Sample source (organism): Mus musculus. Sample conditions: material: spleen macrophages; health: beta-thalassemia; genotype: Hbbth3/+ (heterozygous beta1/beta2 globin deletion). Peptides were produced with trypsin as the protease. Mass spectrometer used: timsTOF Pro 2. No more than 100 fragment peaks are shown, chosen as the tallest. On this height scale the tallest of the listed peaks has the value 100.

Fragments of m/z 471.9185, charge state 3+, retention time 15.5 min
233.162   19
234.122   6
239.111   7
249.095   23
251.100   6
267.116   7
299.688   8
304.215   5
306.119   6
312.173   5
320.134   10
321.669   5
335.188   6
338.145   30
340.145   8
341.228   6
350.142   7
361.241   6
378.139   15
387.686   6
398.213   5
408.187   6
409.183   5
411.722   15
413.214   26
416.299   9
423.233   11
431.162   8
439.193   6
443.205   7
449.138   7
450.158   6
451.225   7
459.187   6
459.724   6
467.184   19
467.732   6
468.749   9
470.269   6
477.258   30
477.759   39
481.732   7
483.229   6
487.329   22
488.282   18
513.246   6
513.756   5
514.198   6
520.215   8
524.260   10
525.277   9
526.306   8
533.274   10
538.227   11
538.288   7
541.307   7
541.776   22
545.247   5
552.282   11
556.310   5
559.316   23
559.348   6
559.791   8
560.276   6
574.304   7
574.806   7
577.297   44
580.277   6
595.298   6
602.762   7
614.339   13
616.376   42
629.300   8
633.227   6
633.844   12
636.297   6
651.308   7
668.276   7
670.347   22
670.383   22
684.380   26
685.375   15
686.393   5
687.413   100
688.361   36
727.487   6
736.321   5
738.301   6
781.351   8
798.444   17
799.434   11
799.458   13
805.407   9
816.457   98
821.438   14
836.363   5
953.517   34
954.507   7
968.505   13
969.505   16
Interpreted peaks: y3 +LRK 416.299, y4 +A 487.329, y5 +E 616.376, y6 +A 687.413, y7 +E 816.457, y8 +H 953.517, y8²⁺ 477.258, y9²⁺ +E 541.776, y10²⁺ +A 577.297, y11²⁺ +L 633.844, y5-H2O²⁺ 299.688, y6-NH3 670.383, y7-H2O 798.444, y7-NH3 799.434, y8-NH3²⁺ 468.749, y9-NH3²⁺ 533.274, b5-H2O 580.277, a2 233.162, int AEH-H2O 320.134, int AEH 338.145, int ALR 341.228, int AEHE 467.184, int EALR 470.269
Ranked matches: {"FLAEHEAEALRK": "99%"}
Mods: none | Calculated monoisotopic mass: 1412.7412 Da | Bond coverage: 9 of 11 | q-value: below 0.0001 | Organism: Mus musculus | Precursor neutral mass: 1412.734 Da
Another precursor seems to contribute: SGNALFHASTLHR, 3+, precursor 470.91. Ions: y4 526.306, y6 684.380, y7 821.438, y8 968.505